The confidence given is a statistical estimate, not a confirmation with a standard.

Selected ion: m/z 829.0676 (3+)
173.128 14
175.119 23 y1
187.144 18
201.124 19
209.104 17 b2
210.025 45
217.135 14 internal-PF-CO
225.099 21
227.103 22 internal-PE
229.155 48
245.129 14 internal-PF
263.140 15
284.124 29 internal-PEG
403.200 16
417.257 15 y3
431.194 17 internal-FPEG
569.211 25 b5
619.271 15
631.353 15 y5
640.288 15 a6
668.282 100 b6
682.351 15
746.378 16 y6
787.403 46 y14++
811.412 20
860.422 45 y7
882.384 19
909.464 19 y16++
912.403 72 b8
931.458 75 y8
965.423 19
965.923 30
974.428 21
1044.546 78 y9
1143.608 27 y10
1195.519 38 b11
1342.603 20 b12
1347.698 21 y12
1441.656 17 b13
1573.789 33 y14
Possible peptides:
* HADMNVPFPEGFVIANDVDNKR 99%
Modifications: none; Chemical formula: C109H165N31O34S; Precursor error: -1.9 ppm; Bond coverage: 14 of 21; Protein: RNA cytosine C(5)-methyltransferase NSUN2 (NSUN2, Q08J23); Residues: 199-220; Protein's organism: Homo sapiens; Stretches of unproven order: H1-A2, D3-N5, P7-F8, P9-E10, V18-D19, N20-K21

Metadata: The sample derives from Homo sapiens. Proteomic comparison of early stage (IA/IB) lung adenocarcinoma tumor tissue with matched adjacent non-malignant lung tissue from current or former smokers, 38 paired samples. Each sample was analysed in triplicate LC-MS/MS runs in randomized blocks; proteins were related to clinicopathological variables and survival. Sample conditions: material: lung tissue; clinical group: lung adenocarcinoma tumor; method: nanoLC-MS/MS, Q Exactive Plus, data-dependent, label-free. Ion dissociation was performed by HCD.